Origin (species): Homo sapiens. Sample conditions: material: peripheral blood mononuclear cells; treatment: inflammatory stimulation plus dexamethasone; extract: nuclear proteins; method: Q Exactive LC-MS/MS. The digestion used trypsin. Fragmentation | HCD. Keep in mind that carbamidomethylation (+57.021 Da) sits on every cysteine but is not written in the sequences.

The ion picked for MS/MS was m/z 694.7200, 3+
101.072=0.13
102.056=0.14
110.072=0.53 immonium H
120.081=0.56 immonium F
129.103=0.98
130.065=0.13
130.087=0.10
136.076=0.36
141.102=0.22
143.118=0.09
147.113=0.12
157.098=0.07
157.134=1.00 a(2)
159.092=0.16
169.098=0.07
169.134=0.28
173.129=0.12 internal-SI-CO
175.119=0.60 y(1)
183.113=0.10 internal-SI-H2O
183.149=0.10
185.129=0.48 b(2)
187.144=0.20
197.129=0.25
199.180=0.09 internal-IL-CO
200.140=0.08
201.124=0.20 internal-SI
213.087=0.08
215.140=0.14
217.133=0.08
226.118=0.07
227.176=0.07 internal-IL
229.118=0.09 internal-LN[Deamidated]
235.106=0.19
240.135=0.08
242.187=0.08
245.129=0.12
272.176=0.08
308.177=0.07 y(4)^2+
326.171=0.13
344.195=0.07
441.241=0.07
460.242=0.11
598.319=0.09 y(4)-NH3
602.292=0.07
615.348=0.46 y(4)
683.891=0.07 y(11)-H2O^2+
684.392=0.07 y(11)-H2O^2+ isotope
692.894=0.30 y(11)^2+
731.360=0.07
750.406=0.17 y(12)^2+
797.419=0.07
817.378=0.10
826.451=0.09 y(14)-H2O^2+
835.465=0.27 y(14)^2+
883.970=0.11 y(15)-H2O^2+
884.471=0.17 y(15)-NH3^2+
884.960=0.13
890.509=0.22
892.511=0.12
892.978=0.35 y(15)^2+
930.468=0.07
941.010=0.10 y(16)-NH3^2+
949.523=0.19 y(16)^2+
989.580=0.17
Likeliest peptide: AILN[Deamidated]GIDSINKVLDHFRR (90%)
PTMs: deamidation on N4 | Formula: C92H152N28O27 | Monoisotopic mass: 2081.1382 Da | Precursor error: -0.0 ppm | Explained intensity: 52% | Bond coverage: 7 of 17 | From protein: Structural maintenance of chromosomes protein 3 (SMC3, Q9UQE7) | Species: Homo sapiens